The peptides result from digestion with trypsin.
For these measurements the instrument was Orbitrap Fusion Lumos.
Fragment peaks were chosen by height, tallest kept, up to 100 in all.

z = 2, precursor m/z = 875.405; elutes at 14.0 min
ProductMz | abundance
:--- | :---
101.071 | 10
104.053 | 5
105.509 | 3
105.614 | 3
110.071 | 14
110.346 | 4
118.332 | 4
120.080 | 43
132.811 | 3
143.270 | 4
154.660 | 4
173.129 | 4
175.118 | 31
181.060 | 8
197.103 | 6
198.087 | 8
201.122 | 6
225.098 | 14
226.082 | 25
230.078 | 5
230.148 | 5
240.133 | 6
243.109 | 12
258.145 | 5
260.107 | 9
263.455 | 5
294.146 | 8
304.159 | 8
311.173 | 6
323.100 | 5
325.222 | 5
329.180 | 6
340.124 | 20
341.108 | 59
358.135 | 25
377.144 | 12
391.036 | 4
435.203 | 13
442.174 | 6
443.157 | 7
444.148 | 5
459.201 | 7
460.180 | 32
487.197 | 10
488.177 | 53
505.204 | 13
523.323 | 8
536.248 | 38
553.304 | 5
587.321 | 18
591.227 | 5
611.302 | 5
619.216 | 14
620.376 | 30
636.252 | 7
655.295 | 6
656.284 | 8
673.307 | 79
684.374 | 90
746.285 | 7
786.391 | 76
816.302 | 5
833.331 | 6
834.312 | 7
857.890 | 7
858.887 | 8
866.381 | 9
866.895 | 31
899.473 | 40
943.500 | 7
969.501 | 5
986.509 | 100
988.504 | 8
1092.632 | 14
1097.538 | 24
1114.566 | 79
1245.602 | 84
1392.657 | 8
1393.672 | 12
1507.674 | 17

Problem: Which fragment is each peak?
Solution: 175.118: y1 +R | 304.159: y2 +E | 435.203: y3 +M | 536.248: y4 +T | 673.307: y5 +H | 786.391: y6 +L | 899.473: y7 +I | 986.509: y8 +S | 1114.566: y9 +Q | 1245.602: y10 +M | 243.109: b2 +QN | 358.135: b3 +D | 505.204: b4 +F | 655.295: y5-H2O | 656.284: y5-NH3 | 1097.538: y9-NH3 | 225.098: b2-H2O | 226.082: b2-NH3 | 340.124: b3-H2O | 341.108: b3-NH3 | 487.197: b4-H2O | 488.177: b4-NH3 | 619.216: b5-NH3 | 746.285: b6-H2O | 833.331: b7-H2O | 834.312: b7-NH3 | 101.071: a1 | 866.895: precursor-NH3^2+ | 173.129: SI-CO internal | 201.122: SI internal | 230.078: ND internal | 260.107: MQ internal | 311.173: QSI-H2O internal | 329.180: QSI internal | 377.144: NDF internal | 104.053: imm(M) | 110.071: imm(H) | 120.080: imm(F)

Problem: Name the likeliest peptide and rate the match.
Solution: QNDFMQSILHTMER (prob. 0.99)

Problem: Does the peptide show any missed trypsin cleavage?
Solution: Missed cleavages: none.

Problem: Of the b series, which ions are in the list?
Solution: b2, b3 and b4.

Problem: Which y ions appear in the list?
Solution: y1, y2, y3, y4, y5, y6, y7, y8, y9 and y10.